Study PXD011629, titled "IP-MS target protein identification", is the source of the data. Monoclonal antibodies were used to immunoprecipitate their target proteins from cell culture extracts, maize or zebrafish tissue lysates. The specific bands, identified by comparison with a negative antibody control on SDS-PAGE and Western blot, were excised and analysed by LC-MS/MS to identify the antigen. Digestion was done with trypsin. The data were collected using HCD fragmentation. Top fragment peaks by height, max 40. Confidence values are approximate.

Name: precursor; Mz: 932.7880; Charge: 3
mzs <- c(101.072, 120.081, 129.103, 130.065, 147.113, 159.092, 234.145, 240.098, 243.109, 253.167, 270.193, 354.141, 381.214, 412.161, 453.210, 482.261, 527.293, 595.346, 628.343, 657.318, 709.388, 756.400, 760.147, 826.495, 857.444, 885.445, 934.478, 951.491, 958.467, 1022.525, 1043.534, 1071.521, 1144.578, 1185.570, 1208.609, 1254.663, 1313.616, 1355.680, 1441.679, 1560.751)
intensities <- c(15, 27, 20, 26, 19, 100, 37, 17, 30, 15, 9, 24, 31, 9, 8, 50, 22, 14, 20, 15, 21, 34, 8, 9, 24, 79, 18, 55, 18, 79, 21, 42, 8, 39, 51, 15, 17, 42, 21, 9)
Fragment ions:
Imm-W	159.092
y9	1022.525
b7	885.445
y8	951.491
y10	1208.609
y4	482.261
y11	1355.680
b8	1071.521
b9	1185.570
y2	234.145
b6	756.400
y3	381.214
NQ internal	243.109
Imm-F	120.081
a7	857.444
b4	527.293
a8	1043.534
y6	709.388
b11	1441.679
y1-H2O	129.103
b5	628.343
y1	147.113
b10	1313.616
b2-NH3	253.167
Imm-Q	101.072
b10^2	657.318
y5	595.346
b2	270.193
Ranked matches: {"LRQETQEWNQQFWANQNLTFSK": 0.99}
PTMs: none; Elemental formula: C125H182N36O38; Calculated monoisotopic mass: 2795.3416 Da; Mass error: +0.2 ppm; Matched intensity: 85%; Backbone bonds with an ion: 18 of 21; Taxon: Homo sapiens; Precursor neutral mass: 2795.342 Da